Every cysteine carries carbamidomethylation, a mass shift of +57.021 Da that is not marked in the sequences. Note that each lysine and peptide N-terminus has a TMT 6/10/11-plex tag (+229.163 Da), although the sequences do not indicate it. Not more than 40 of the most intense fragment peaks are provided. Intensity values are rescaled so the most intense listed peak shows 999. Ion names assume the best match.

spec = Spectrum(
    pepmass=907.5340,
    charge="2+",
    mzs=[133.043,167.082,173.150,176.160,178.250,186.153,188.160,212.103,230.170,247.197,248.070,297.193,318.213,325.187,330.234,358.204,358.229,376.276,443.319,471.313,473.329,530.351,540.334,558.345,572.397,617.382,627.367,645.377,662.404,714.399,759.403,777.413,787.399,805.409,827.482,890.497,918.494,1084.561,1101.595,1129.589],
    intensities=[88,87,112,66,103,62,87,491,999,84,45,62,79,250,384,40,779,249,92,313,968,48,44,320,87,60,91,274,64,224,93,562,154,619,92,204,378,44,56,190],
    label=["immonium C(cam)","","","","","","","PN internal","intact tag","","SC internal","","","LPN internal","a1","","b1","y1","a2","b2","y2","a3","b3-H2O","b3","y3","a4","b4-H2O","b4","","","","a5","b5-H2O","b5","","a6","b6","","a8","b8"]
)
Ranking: {"QLSSCLPNIVPK": 0.99}
Modified residues: only the fixed ones; Monoisotopic mass: 1813.0537 Da; Mass error: -0.2 ppm; Explained intensity: 86%; Backbone bonds with an ion: 10 of 11; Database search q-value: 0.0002; Species: Homo sapiens; Precursor neutral mass: 1813.053 Da; Order taken from the database: P7-N8

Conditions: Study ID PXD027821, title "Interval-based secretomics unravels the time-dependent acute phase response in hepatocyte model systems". Material from Homo sapiens was analysed. Conditions of this sample: material: secretome (cell culture supernatant). Digestion protease: trypsin. Tandem mass spectra were obtained on Q Exactive.